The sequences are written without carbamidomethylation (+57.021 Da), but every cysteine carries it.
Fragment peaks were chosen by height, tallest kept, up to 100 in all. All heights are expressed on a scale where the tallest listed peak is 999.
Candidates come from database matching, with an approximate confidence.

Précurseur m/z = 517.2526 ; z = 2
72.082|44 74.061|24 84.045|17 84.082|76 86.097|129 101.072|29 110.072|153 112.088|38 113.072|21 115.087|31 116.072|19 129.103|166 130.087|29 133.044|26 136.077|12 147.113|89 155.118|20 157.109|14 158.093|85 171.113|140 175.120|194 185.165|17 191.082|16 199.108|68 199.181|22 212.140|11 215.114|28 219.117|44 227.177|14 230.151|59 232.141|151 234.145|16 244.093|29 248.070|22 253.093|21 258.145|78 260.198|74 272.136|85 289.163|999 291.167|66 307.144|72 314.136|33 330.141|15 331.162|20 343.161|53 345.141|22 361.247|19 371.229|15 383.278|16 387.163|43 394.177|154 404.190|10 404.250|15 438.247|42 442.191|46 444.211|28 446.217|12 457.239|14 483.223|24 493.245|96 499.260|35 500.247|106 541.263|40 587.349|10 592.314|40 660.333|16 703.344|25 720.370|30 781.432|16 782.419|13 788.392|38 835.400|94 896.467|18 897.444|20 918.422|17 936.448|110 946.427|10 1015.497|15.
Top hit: PTDQVVSCK (almost certain, 99%)
Mods: only the fixed ones
Error: -0.3 ppm
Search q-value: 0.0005
From protein: Protein translocase subunit SecD (secD, A0ABY3ZA68)
Position in protein: 259-267
Labelled peaks:
72.082  immonium V
74.061  immonium T
84.045  immonium Q-17
84.082  immonium K-17
101.072  immonium Q
129.103  y1-18
130.087  y1-17
133.044  immonium C(cam)
147.113  y1
171.113  a2
199.108  b2
307.144  y2
314.136  b3
343.161  int(DQV)
345.141  int(TDQ)
394.177  y3
442.191  b4
444.211  int(TDQV)
493.245  y4
541.263  b5
592.314  y5
703.344  y6-17
720.370  y6
835.400  y7
936.448  y8

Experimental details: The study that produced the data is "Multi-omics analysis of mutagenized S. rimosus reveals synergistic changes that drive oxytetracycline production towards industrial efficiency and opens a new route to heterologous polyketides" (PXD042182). The sample originates from Streptomyces rimosus subsp. rimosus. The sample: material: cells. Enzymatic digestion was performed using trypsin. Acquisition instrument: Q Exactive HF. Processing: isotope clusters collapsed and converted to charge 1; other peaks left as measured.